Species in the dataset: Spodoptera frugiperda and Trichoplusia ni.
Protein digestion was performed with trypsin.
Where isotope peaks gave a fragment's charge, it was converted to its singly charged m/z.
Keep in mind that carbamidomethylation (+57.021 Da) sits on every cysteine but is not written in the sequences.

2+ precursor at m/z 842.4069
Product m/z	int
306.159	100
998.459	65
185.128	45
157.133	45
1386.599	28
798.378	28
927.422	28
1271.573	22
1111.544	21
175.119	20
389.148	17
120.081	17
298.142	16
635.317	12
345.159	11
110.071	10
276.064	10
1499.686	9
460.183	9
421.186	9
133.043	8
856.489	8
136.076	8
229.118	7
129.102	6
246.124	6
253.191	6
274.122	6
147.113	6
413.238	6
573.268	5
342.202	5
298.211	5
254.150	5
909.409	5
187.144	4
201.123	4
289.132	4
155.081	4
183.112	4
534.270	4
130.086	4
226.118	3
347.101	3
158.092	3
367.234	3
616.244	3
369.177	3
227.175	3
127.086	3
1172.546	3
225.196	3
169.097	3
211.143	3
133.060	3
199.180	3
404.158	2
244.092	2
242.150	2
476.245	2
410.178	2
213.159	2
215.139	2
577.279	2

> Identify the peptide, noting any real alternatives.
ALLDCLAEYTIDMR (0.99)

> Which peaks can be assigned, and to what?
imm(C(cam)) at 133.043, imm(Y) at 136.076, a2 at 157.133, y1-NH3 at 158.092, y1 at 175.119, b2 at 185.128, internal-TI-CO at 187.144, internal-LL-CO at 199.180, internal-LD-CO at 201.123, internal-TI at 215.139, internal-LL at 227.175, internal-LD at 229.118, internal-CL-CO at 246.124, internal-CL at 274.122, internal-DC at 276.064, y2-NH3 at 289.132, b3 at 298.211, y2 at 306.159, internal-LLD at 342.202, internal-CLA at 345.159, internal-LDC at 389.148, y3-NH3 at 404.158, b4 at 413.238, y3 at 421.186, internal-DCLA at 460.183, y4 at 534.270, b5 at 573.268, y5 at 635.317, y6 at 798.378, y7-H2O at 909.409, y7 at 927.422, y8 at 998.459, y9 at 1111.544, y10 at 1271.573, y11 at 1386.599, y12 at 1499.686